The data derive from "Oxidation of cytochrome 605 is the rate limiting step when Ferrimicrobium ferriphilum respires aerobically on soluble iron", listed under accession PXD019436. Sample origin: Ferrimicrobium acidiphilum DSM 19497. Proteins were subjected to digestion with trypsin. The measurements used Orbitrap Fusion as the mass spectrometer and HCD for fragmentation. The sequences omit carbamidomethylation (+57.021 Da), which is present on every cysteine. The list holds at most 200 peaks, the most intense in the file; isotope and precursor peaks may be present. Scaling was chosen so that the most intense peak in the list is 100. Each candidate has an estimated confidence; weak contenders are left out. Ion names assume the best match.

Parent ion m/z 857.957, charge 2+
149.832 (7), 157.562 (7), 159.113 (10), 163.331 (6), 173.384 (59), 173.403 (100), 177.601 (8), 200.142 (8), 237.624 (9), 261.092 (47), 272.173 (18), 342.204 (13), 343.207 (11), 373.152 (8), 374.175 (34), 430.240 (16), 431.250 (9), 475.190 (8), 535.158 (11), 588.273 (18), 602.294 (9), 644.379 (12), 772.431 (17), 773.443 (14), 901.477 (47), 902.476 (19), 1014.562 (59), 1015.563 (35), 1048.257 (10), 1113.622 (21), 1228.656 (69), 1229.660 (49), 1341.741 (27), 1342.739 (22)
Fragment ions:
m/z 272.173: y2 +PR
m/z 430.240: y4 +SA
m/z 644.379: y6 +TI
m/z 772.431: y7 +Q
m/z 901.477: y8 +E
m/z 1014.562: y9 +I
m/z 1113.622: y10 +V
m/z 1228.656: y11 +D
m/z 1341.741: y12 +I
m/z 261.092: b2 +MQ(+0.98)
m/z 374.175: b3 +I
m/z 602.294: b5 +ID
m/z 342.204: internal-IID
m/z 902.476: y8 isotope
m/z 1015.563: y9 isotope
m/z 1229.660: y11 isotope
m/z 1342.739: y12 isotope
Interpretation: MQ(+0.98)IIDVIEQTISAPR
Assignment confidence: 98%
Modified residues: deamidation on Q2
Monoisotopic mass: 1713.8971 Da
Taxon: Ferrimicrobium acidiphilum
Order taken from the database: M1-Q2, T10-I11, S12-A13, P14-R15